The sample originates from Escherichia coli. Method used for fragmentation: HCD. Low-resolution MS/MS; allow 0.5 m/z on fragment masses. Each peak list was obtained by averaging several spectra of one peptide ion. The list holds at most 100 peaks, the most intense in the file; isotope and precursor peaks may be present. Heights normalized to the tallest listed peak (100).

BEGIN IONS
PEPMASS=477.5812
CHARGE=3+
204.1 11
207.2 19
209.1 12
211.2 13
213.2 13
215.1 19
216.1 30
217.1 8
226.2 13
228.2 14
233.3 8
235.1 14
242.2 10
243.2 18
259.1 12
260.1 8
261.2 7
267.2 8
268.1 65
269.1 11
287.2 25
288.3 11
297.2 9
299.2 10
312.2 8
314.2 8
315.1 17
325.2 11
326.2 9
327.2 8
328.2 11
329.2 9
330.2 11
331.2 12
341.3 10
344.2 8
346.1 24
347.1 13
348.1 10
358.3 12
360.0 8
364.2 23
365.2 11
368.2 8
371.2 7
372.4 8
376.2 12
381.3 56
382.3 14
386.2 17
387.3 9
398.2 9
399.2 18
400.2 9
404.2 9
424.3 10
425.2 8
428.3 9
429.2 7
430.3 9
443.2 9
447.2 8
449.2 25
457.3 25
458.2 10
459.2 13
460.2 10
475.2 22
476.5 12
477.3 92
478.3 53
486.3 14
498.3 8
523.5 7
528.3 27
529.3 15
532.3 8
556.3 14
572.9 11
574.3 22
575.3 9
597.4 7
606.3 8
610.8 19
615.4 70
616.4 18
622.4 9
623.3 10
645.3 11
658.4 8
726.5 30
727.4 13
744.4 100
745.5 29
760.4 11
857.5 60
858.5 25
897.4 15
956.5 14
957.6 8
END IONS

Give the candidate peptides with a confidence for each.
1) GMASGAVIESFL(+6.02)DK: firm

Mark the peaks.
- 344.2: b8(2+)
- 381.3: y3
- 382.3: y3+i
- 386.2: b5-18
- 404.2: b5
- 457.3: b6-18
- 458.2: b6-18+i
- 475.2: b6
- 528.3: y4
- 574.3: b7
- 575.3: b7+i
- 597.4: y5-18
- 615.4: y5
- 616.4: y5+i
- 726.5: y6-18
- 744.4: y6
- 745.5: y6+i
- 857.5: y7
- 858.5: y7+i

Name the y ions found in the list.
y3, y4, y5, y6 and y7.